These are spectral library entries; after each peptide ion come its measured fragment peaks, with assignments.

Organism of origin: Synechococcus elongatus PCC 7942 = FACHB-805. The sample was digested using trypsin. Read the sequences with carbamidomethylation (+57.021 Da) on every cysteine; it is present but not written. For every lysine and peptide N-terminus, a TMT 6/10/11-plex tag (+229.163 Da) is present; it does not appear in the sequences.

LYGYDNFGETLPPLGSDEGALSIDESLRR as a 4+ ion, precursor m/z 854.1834
110.0719 | 23.0%; 112.0875 | 6.0% <imm(R-NH3)>; 120.0813 | 100.0% <imm(F)>; 136.0760 | 34.0% <imm(Y)>;
155.0818 | 6.1%; 175.1193 | 53.7% <y1>; 183.1496 | 25.2% <int(LP-CO)>; 187.0716 | 12.2% <int(GE)>;
195.0768 | 7.0%; 195.1133 | 5.2% <int(PP)>; 197.1288 | 5.9%; 211.1445 | 9.0% <int(LP)>;
213.0874 | 13.5%; 226.1191 | 6.5%; 227.1031 | 5.4%; 230.0776 | 6.9% <int(DN)>;
230.1706 | 43.8% <tag ion>; 248.1811 | 43.6%; 268.1660 | 5.8% <int(PLG)>; 270.1088 | 15.9% <int(GET-H2O)>;
288.1192 | 5.5% <int(GET)>; 308.1971 | 5.2% <int(LPP)>; 315.2596 | 8.5% <a1>; 330.6936 | 6.4% <y5++>;
343.2547 | 22.2% <b1>; 376.2761 | 17.4%; 470.2241 | 5.8% <int(PLGSD)>; 473.3294 | 13.3%;
506.3184 | 15.1% <b2>; 531.3362 | 5.4% <y4>; 551.7745 | 7.4%; 563.3397 | 23.1% <b3>;
567.2783 | 14.3% <int(PPLGSD)>; 637.9981 | 10.2% <y18+++>; 638.3326 | 20.0% <y18+++ isotope>; 660.3798 | 14.7% <y5>;
673.3585 | 14.3% <y12++>; 677.8132 | 5.4%; 698.4073 | 6.3% <a4>; 726.4026 | 21.4% <b4>;
740.4874 | 9.7%; 776.4108 | 15.5%; 802.8983 | 16.8% <y15++>; 824.4448 | 7.6%;
841.4285 | 40.4% <b5>; 845.4525 | 11.5%; 845.9471 | 14.4%; 859.4395 | 12.6% <y16++>;
878.4469 | 7.1%; 899.4617 | 6.3% <y17-NH3++>; 907.9664 | 27.5% <y17++>; 908.4679 | 35.5% <y17++ isotope>;
927.4785 | 7.2% <a6>; 947.4869 | 10.8% <y18-H2O++>; 947.9854 | 26.8% <y18-NH3++>; 955.4730 | 66.9% <b6>;
956.4890 | 85.0% <y18++>; 1074.5439 | 6.7% <a7>; 1102.5408 | 16.9% <b7>; 1159.5641 | 11.0% <b8>;
1252.6056 | 6.9%; 1288.6046 | 10.5% <b9>; 1371.6428 | 13.0% <b10-H2O>; 1389.6537 | 6.6% <b10>
Estimated probability: 0.99

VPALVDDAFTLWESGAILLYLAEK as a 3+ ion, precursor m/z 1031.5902
120.0813 | 82.1% <imm(F)>; 132.0811 | 8.4%; 136.0760 | 26.2% <imm(Y)>; 159.0920 | 100.0% <imm(W)>;
166.0866 | 9.8%; 169.1338 | 10.1%; 183.1496 | 21.8%; 197.1287 | 11.6%;
199.1809 | 8.0% <int(IL-CO)>; 211.1445 | 20.5%; 227.1030 | 12.3%; 227.1758 | 12.9% <int(IL)>;
230.1706 | 80.9% <tag ion>; 231.1131 | 17.1%; 276.1346 | 9.7%; 282.1816 | 21.2% <int(PAL)>;
299.1027 | 8.3%; 300.1709 | 9.4% <int(LW)>; 301.2440 | 14.8% <a1>; 302.0984 | 8.4% <int(DDA)>;
302.1502 | 12.8%; 316.1295 | 18.1% <int(WE)>; 329.2390 | 50.0% <b1>; 330.1299 | 13.3% <int(VDD)>;
353.2184 | 8.8%; 355.1617 | 9.4%; 355.2448 | 44.2%; 376.2761 | 90.9% <y1>;
385.1354 | 8.1%; 470.2712 | 18.5%; 473.3289 | 26.0%; 497.3290 | 19.1% <b3>;
505.3187 | 60.1% <y2>; 505.7903 | 38.5%; 576.3559 | 86.2% <y3>; 579.3246 | 13.5%;
610.4130 | 62.0% <b4>; 620.8425 | 44.0%; 629.8478 | 30.5%; 677.3845 | 32.5%;
689.4396 | 53.8% <y4>; 709.4811 | 35.1% <b5>; 735.4231 | 8.3%; 779.4291 | 18.7%;
824.5084 | 18.0% <b6>; 852.5034 | 68.7% <y5>; 882.4922 | 15.7%; 939.5353 | 46.2% <b7>;
953.5298 | 29.1%; 954.5335 | 29.1%; 965.5873 | 37.2% <y6>; 1010.5723 | 55.1% <b8>;
1078.6715 | 35.8% <y7>; 1139.6101 | 12.7%; 1140.6124 | 16.9%; 1157.6414 | 32.6% <b9>;
1191.7559 | 10.5% <y8>; 1213.6528 | 9.1%; 1240.6787 | 33.7% <b10-H2O>; 1258.6898 | 27.7% <b10>;
1319.8163 | 8.0% <y10>; 1353.7643 | 20.2% <b11-H2O>; 1371.7750 | 34.7% <b11>; 1406.8463 | 9.5% <y11>
Estimated probability: 0.99